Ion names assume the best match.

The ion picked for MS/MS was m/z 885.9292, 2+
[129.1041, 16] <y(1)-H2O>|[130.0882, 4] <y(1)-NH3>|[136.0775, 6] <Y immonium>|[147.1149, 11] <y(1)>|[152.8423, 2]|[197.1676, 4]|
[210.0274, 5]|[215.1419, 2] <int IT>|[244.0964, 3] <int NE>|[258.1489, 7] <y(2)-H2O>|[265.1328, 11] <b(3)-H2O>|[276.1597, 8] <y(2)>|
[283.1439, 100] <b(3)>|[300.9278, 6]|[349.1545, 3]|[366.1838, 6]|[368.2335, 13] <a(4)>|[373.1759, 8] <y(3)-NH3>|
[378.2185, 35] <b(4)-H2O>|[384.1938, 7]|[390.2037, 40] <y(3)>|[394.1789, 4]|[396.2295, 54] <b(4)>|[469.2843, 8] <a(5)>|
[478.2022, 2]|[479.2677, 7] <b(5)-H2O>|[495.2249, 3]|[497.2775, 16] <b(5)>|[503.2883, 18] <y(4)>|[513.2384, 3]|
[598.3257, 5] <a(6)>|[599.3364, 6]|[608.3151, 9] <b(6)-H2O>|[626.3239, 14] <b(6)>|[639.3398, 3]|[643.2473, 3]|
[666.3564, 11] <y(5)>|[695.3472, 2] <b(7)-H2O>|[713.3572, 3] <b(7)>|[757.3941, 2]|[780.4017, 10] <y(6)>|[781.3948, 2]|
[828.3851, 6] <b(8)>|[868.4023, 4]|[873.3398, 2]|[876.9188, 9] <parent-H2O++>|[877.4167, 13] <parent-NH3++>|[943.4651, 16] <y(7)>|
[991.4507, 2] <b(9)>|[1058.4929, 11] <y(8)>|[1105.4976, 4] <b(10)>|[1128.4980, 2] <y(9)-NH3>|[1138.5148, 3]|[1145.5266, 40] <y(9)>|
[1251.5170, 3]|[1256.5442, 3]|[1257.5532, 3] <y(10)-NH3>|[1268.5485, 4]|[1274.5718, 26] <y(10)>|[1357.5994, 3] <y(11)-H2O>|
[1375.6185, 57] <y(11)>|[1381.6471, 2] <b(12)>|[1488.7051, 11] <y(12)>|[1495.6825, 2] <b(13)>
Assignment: D[Dehydrated]GKITESDYNYINEK
Match confidence: 0.90
Formula: C77H115N19O29; Calculated monoisotopic mass: 1769.8108 Da; Precursor error: +18.6 ppm; Share of listed intensity explained: 88%; Bond coverage: 12 of 14; From protein: Extracellular electron transfer flavoprotein PplA (pplA, A0AAW9K6Z1); Taxon: Carnobacterium maltaromaticum; Stretches of unproven order: D1-K3

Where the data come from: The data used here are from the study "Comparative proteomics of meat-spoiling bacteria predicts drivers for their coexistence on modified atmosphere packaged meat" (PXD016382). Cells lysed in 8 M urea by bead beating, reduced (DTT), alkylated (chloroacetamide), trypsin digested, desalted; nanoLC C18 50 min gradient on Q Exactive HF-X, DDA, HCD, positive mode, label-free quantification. Sample conditions: material: bacterial cells; medium: meat simulation medium; time: exponential growth phase. Protease: trypsin. Acquisition details: instrument Q Exactive HF-X, fragmentation HCD.